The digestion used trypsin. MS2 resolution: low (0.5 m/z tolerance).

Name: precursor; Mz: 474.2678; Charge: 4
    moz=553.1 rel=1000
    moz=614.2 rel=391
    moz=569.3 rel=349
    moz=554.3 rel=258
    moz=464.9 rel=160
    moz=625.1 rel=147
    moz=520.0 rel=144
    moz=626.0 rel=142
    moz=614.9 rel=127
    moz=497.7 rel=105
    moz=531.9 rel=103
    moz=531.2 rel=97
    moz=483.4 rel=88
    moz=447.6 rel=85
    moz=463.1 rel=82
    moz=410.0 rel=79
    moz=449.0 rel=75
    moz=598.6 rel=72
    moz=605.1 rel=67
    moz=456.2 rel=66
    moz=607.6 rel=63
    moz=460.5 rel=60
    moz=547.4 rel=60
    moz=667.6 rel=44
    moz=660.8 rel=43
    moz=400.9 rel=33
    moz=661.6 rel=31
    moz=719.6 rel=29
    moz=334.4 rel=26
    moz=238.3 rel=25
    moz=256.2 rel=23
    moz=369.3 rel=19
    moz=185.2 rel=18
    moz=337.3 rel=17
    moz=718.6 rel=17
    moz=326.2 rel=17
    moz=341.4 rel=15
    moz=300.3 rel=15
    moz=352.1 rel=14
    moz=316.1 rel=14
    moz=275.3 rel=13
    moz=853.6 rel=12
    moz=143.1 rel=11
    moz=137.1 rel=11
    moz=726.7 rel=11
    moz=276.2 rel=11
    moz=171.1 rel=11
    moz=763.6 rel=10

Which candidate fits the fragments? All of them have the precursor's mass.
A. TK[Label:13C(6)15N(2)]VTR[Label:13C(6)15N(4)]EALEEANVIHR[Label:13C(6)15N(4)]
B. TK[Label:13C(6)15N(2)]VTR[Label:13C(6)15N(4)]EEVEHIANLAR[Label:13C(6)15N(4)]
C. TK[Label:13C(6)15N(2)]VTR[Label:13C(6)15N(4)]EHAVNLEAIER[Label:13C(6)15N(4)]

B fits best. Matched b and y fragment ions: 8 for A, 17 for B and 6 for C.

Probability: 99%
Peak assignments:
ion	m/z
y2	256.2
y6^2	334.4
b11^3	447.6
y4	483.4
y13^3	520.0
y14^3	553.1
y15^3	598.6
b10^2	614.2
y6	667.6